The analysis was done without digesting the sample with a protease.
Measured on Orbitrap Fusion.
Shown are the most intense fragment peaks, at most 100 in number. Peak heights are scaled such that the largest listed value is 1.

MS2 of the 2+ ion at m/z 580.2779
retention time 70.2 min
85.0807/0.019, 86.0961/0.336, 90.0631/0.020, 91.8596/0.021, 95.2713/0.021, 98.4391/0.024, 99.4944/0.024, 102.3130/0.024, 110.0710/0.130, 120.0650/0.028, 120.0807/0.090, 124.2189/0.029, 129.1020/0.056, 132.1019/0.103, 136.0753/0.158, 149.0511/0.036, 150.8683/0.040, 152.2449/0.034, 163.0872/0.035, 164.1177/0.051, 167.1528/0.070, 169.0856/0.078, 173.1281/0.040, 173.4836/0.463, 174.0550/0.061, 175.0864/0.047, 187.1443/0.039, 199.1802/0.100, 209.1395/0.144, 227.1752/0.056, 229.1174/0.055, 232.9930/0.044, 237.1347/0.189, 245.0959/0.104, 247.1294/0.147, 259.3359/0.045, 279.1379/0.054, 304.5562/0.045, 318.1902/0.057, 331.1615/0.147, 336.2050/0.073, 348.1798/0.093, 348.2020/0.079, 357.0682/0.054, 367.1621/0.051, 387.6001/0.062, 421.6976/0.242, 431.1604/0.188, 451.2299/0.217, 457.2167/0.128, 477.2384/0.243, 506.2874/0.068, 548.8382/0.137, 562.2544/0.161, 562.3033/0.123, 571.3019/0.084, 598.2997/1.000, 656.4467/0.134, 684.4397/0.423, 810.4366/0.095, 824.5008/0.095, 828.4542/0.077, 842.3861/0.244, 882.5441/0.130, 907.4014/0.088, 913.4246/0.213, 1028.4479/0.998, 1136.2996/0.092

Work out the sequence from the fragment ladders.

The precursor has m/z 580.2779 and charge 2+, which gives a neutral mass of 1158.541 Da.

y series, reading in from the C-terminus, initial value water plus a proton (19.018):
y1 132.1019: +113.0841 = L/I
y2 247.1294: +115.0275 = D
y 562.2544: +315.1250 = maybe E + W; order not shown
Last y ion to MH+: 597.29 = a gap of unknown composition

Reading the b ions from the N-terminus, with a proton (1.007) as the start:
b2 237.1347: +236.1274 = maybe H + V; order not shown
b3 336.2050: +99.0703 = V
b4 451.2299: +115.0249 = D
b5 598.2997: +147.0698 = F
b7 842.3861: +244.0864 = maybe D + E, or M(+15.99) + P; order not shown
b8 913.4246: +71.0385 = A
b9 1028.4479: +115.0233 = D
MH+ - H2O - last b ion: 113.09 = L/I

Reading, N- to C-terminus: (236.1274 Da)VDF(244.0864 Da)ADL (unresolved stretches are given as masses). Leu and Ile weigh the same, so both are written L.

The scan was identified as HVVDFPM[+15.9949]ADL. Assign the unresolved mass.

HV accounts for the 236.1274 gap (calc. 236.127).
PM[+15.9949] accounts for the 244.0864 gap (calc. 244.088).
Total: 1158.538 Da calculated, 1158.541 Da from the precursor.

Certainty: confident, 99%
Explained peaks: 132.10 (y1) | 247.13 (y2) | 562.25 (y5) | 237.13 (b2) | 336.21 (b3) | 451.23 (b4) | 598.30 (b5) | 348.18 (b6++) | 842.39 (b7) | 421.70 (b7++) | 913.42 (b8) | 457.22 (b8++) | 1028.45 (b9) | 229.12 (y2-H2O) | 318.19 (b3-H2O) | 209.14 (a2) | 245.10 (int. PM[+15.9949]) | 431.16 (int. PM[+15.9949]AD) | 86.10 (immonium L/I) | 110.07 (immonium H) | 120.08 (immonium F)